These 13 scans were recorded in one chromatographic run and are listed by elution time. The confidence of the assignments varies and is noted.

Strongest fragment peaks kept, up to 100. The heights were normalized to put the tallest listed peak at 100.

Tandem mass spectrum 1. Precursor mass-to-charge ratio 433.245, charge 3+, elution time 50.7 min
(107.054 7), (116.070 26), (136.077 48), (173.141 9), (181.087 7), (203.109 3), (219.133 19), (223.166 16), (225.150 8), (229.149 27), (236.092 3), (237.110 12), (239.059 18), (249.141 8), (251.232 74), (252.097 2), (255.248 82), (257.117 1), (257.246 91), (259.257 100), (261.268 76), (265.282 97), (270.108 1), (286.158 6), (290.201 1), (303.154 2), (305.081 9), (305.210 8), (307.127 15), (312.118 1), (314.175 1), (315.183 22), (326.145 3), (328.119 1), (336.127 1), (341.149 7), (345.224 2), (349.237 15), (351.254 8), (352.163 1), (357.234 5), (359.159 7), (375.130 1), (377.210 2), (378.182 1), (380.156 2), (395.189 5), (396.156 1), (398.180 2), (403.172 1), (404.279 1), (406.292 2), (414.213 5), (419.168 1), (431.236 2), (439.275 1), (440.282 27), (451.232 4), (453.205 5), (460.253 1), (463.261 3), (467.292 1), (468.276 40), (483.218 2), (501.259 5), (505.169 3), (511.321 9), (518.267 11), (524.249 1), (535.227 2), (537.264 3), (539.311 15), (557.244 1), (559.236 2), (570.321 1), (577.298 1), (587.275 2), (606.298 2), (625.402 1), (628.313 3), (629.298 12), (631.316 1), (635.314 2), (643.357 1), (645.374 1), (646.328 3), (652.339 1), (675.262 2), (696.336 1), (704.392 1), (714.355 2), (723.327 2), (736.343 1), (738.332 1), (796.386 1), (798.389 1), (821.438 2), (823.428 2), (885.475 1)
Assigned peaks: y(3) +QQR = 431.236, y(4) +S = 518.267, y(5) +Q = 646.328, b(1) +[TMTpro]-Y = 468.276, b(2) +A = 539.311, y(3)-NH3 = 414.213, y(5)-H2O = 628.313, y(5)-NH3 = 629.298, a(1) = 440.282, a(2) = 511.321, immonium Y = 136.077
Putative IDs:
- [TMTpro]-YALQSQQR, good
Order not shown by the fragments: Q6-R8

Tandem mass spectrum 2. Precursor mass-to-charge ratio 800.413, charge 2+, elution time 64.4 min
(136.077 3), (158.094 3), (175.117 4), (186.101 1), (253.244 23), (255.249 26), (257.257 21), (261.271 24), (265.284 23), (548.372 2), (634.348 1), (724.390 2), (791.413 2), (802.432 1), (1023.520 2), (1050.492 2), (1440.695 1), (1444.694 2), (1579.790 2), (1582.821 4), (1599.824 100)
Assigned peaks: y(1) +R = 175.117, b(3) +[TMTpro]-QQY = 724.390, b(6) +QNG = 1023.520, y(1)-NH3 = 158.094, parent-H2O(2+) = 791.413, parent = 1599.824, immonium Y = 136.077
Putative IDs:
- [TMTpro]-QQYQNGLMASR, good
Order not shown by the fragments: Q1-Y3, Q4-G6, L7-S10

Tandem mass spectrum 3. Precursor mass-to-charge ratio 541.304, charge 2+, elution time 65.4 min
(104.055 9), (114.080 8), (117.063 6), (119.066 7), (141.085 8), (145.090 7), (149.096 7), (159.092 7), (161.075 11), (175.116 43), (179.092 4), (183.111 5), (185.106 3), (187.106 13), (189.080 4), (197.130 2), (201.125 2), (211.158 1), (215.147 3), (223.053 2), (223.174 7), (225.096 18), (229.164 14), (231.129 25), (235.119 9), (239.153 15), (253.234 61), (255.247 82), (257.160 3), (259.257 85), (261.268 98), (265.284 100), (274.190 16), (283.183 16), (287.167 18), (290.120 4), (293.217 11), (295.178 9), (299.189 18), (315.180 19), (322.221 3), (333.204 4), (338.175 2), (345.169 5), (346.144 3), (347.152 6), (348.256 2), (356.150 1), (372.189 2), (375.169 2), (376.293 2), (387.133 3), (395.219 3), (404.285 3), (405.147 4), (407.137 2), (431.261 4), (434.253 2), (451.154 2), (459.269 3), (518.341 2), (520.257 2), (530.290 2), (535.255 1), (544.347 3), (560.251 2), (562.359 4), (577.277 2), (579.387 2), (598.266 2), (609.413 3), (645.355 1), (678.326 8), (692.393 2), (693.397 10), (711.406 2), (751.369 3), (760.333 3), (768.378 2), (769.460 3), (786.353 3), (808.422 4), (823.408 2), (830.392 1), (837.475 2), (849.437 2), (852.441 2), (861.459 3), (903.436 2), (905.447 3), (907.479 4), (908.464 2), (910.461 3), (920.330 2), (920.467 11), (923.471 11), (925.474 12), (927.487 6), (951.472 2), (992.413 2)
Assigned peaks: y(1) +R = 175.116, y(2) +V = 274.190, y(4) +MD = 520.257, y(5) +G = 577.277, y(6) +T = 678.326, b(1) +[TMTpro]-V = 404.285, b(3) +TG = 562.359, b(4) +M = 693.397, b(5) +D = 808.422, b(6) +V = 907.479, y(2)-NH3 = 257.160, y(3)-NH3 = 372.189, y(5)-NH3 = 560.251, b(3)-H2O = 544.347, a(1) = 376.293, immonium M = 104.055
Putative IDs:
- [TMTpro]-VTGMDVR, good
Order not shown by the fragments: none

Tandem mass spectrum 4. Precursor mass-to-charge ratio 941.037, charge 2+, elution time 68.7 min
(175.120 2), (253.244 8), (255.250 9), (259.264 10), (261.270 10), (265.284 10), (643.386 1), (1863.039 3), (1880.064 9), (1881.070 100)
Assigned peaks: y(1) +R = 175.120, y(6) = 643.386, parent = 1881.070
Putative IDs:
- [TMTpro]-EK[TMTpro]AEGDVAALNR, tentative

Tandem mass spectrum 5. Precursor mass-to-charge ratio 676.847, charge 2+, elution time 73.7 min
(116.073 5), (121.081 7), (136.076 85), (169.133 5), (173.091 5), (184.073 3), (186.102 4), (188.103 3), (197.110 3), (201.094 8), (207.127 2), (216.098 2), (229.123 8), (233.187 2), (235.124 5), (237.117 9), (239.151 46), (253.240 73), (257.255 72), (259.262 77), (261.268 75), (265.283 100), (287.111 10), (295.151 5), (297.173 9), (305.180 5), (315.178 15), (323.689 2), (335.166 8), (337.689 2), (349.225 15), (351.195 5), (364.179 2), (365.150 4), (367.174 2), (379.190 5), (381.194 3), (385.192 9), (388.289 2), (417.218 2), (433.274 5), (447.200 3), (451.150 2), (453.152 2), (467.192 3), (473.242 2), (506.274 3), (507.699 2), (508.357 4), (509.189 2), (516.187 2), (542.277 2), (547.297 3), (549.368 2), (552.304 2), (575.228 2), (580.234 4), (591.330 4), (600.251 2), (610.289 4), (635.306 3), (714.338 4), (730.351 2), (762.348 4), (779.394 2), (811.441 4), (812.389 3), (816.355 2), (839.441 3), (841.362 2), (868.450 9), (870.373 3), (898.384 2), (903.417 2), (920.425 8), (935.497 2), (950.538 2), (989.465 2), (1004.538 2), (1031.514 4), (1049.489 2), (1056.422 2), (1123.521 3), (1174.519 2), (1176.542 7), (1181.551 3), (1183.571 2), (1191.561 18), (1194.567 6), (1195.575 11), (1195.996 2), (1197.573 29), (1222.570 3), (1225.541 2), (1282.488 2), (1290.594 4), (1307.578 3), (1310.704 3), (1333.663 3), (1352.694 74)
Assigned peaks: y(4) = 542.277, y(6) +YG = 762.348, y(8) +GT = 920.425, b(1) +[TMTpro]-Q = 433.274, b(5) = 811.441, b(6) +G = 868.450, b(7) +Y = 1031.514, y(8)-NH3 = 903.417, parent = 1352.694, immonium Y = 136.076
Putative IDs:
- [TMTpro]-QGTYGGYFR, good
Order not shown by the fragments: G2-T3, Y4-G5, F8-R9

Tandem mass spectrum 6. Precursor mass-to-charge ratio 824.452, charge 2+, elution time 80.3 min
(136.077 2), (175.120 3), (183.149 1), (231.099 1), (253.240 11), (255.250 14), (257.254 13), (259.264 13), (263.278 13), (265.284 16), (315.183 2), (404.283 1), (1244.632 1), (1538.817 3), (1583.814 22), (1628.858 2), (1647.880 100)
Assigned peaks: y(1) +R = 175.120, y(14) = 1244.632, b(1) +[TMTpro]-V = 404.283
Putative IDs:
- [TMTpro]-VAGGSGSGSPLLEGR, tentative

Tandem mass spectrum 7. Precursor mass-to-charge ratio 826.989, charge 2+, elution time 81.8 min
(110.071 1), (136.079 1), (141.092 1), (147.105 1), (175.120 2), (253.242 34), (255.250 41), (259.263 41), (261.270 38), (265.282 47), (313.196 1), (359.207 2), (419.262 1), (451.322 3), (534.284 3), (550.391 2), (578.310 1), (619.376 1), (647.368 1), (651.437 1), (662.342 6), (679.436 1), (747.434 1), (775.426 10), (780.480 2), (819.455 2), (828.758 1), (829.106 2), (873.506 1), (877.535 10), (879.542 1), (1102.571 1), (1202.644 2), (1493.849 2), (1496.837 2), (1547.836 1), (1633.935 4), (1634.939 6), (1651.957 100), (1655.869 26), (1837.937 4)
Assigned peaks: y(1) +K[TMTpro] = 451.322, y(2) +V = 550.391, y(3) +T = 651.437, y(4) +E = 780.480, y(5) +V = 879.542, b(3) +[TMTpro]-ESG = 578.310, b(6) +PVV = 873.506, b(9) +ETV = 1202.644
Putative IDs:
- [TMTpro]-ESGPVVETVK[TMTpro], good
Order not shown by the fragments: E1-G3, P4-V5
Likely co-fragmented peptide: [TMTpro]-NDQIPTEVK[TMTpro], charge 2, m/z 826.48; its peaks: b(2) = 534.284, b(3) = 662.342, y(3) = 679.436, b(4) = 775.426, y(5) = 877.535, b(7) = 1102.571

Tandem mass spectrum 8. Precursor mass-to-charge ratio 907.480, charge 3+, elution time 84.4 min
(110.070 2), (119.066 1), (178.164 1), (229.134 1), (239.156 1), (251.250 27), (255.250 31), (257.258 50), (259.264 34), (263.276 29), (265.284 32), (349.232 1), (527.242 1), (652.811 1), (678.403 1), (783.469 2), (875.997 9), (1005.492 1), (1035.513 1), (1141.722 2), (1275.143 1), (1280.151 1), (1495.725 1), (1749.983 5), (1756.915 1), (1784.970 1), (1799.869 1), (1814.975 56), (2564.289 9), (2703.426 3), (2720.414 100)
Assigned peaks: y(5) = 1141.722, y(7)(2+) +VD = 678.403, parent = 2720.414
Putative IDs:
- [TMTpro]-SC[Carbamidomethyl]PEDAAVC[Carbamidomethyl]AVDK[TMTpro]NGSK[TMTpro], tentative

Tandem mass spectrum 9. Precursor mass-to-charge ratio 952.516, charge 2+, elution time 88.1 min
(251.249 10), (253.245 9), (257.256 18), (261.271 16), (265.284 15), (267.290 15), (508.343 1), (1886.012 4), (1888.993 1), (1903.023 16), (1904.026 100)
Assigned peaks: y(2) +GK[TMTpro] = 508.343, parent = 1904.026
Putative IDs:
- [TMTpro]-EFTESQLQEGK[TMTpro], tentative

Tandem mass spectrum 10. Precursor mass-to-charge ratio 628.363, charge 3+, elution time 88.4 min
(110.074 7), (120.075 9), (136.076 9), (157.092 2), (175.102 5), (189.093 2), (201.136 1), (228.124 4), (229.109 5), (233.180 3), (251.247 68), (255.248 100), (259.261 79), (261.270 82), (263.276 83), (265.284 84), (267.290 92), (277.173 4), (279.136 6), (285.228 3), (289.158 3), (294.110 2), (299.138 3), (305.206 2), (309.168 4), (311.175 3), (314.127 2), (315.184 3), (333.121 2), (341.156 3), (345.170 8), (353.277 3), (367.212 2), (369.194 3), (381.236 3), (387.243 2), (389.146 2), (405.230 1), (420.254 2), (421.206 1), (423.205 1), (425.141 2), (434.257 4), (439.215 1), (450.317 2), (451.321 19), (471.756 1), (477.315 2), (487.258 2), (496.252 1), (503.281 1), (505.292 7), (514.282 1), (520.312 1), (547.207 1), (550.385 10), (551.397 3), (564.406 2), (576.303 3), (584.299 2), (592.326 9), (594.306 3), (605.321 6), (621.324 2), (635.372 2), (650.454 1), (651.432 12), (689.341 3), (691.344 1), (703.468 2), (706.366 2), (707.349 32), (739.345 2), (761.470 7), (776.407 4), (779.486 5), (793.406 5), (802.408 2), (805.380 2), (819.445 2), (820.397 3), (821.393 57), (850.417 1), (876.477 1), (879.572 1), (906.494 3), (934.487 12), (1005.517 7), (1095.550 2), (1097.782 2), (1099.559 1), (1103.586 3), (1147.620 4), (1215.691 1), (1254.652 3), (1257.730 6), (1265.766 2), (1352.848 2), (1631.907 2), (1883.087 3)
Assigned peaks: y(1) +K[TMTpro] = 451.321, y(2) +V = 550.385, y(3) +T = 651.432, y(4) +Q = 779.486, b(1) +[TMTpro]-E = 434.257, b(2) +A = 505.292, b(3) +S = 592.326, b(4) +D = 707.349, b(5) +N = 821.393, b(6) +L = 934.487, b(7) +A = 1005.517, y(4)-H2O = 761.470, b(4)-H2O = 689.341
Putative IDs:
- [TMTpro]-EASDNLAVQTVK[TMTpro], firm
Order not shown by the fragments: none

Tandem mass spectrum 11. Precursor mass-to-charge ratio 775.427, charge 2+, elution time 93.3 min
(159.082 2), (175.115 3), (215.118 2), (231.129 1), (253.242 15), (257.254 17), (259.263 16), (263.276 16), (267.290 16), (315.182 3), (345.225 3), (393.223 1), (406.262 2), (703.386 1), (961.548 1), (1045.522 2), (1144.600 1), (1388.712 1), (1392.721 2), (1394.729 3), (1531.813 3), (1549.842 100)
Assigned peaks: y(3) +LGR = 345.225, y(9) = 1045.522, y(10) +V = 1144.600, b(1) +[TMTpro]-T = 406.262, b(6) = 961.548, y(2)-NH3 = 215.118, b(4)-NH3 = 703.386, parent = 1549.842
Putative IDs:
- [TMTpro]-TVSQQLEDLGR, good
Order not shown by the fragments: S3-L6, E7-D8, L9-R11

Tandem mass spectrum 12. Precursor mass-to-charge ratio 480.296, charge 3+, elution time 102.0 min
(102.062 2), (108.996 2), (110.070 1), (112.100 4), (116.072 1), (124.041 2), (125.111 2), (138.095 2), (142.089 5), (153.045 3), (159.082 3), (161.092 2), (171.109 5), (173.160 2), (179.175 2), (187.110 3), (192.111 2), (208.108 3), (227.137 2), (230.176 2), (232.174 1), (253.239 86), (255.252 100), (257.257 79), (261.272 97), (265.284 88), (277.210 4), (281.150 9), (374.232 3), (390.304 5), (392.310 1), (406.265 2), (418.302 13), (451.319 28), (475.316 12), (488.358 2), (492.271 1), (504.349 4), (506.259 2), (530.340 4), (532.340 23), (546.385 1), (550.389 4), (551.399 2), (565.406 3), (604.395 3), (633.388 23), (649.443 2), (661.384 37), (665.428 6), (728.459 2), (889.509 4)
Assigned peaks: y(1) +K[TMTpro] = 451.319, y(2) +V = 550.389, y(3) +D = 665.428, b(1) +[TMTpro]-L = 418.302, b(2) +G = 475.316, b(3) +G = 532.340, b(4) +E = 661.384, b(6) +LD = 889.509, a(1) = 390.304, a(3) = 504.349, a(4) = 633.388
Putative IDs:
- [TMTpro]-LGGELDVK[TMTpro], firm
Order not shown by the fragments: none

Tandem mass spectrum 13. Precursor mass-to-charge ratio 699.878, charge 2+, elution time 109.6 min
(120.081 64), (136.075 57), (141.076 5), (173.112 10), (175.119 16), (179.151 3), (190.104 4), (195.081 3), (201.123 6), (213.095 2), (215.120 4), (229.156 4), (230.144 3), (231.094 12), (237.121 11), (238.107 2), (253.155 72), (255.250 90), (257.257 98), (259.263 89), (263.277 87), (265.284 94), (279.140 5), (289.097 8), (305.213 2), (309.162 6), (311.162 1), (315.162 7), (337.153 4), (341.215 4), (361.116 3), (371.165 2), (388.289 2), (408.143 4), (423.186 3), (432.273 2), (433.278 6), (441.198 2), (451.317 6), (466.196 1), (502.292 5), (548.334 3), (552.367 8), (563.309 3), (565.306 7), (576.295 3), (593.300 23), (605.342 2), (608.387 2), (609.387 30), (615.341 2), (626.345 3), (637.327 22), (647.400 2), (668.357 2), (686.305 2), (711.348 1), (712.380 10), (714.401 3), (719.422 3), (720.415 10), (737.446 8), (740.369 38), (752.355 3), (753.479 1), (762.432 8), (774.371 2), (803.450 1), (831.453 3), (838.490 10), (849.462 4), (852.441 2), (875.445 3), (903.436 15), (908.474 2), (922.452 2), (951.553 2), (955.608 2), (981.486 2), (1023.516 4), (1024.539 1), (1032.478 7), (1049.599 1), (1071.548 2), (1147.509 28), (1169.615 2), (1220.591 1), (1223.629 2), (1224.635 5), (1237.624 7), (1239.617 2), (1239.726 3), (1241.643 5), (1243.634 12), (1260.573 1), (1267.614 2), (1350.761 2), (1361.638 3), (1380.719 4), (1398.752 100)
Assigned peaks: y(1) +R = 175.119, y(5) = 637.327, y(6) +D = 752.355, y(8) +AV = 922.452, y(9) +T = 1023.516, b(3) +[TMTpro]-ATA = 548.334, b(4) +V = 647.400, b(5) +D = 762.432, b(6) +S = 849.462, b(9) +LFD = 1224.635, b(6)-H2O = 831.453, parent = 1398.752, immonium F = 120.081, intact tag = 305.213
Putative IDs:
- [TMTpro]-ATAVDSLFDR, good
Order not shown by the fragments: L7-D9
Likely co-fragmented peptide: [TMTpro]-QC[Carbamidomethyl]FYEDITQGTK[TMTpro], charge 3, m/z 700.03; its peaks: y(1) = 451.317, y(2) = 552.367, b(2) = 593.300, y(3) = 609.387, y(4) = 737.446, b(3) = 740.369, y(5) = 838.490, b(4) = 903.436, b(5) = 1032.478, b(8) = 1361.638

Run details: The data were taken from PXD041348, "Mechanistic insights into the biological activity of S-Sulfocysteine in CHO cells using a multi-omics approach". The sample was taken from Cricetulus griseus. Sample details: run type: fraction series; strain: CHO-K1 GS; material: cells; extract: tryptic peptides, high pH reversed-phase fraction; fraction: fraction 2. The protein sample was treated with trypsin for digestion. These spectra were measured on timsTOF Pro.